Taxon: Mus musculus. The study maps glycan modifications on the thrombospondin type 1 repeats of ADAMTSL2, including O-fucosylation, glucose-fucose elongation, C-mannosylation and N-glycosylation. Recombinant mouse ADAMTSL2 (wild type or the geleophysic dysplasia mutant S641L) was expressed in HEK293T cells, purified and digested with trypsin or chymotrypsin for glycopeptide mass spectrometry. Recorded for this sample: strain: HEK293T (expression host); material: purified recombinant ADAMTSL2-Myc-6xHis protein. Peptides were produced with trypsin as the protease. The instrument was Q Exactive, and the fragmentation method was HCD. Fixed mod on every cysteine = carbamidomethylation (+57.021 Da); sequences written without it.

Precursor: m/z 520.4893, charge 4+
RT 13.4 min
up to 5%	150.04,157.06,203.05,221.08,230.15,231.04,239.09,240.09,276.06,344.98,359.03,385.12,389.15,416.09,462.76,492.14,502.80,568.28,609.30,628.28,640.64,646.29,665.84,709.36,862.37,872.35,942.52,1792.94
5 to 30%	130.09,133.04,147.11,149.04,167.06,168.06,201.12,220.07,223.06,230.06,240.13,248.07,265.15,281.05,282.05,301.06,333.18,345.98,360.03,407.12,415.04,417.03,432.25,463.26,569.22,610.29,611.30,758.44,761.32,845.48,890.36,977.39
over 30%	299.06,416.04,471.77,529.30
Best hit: CSEDEKLCDPSTKPVGEK
Confidence in the match: 99%
PTMs: only the fixed ones | Elemental formula: C84H139N23O34S2 | Calculated mass: 2077.9296 Da | Bond coverage: 12 of 17 | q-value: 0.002 | Taxon: Mus musculus | Measured neutral mass: 2077.928 Da
Fragment assignments: 147.11 y1; 333.18 y3; 432.25 y4; 529.30 y5; 265.15 y5++; 758.44 y7; 845.48 y8; 942.52 y9; 471.77 y9++; 609.30 y11++; 665.84 y12++; 568.28 y15+++; 611.30 y16+++; 248.07 b2; 492.14 b4; 862.37 b7; 569.22 b9++; 130.09 y1-NH3; 462.76 y9-H2O++; 463.26 y9-NH3++; 230.06 b2-H2O; 133.04 a1; 220.07 a2; 230.15 internal TK; 276.06 internal CD; 389.15 internal LCD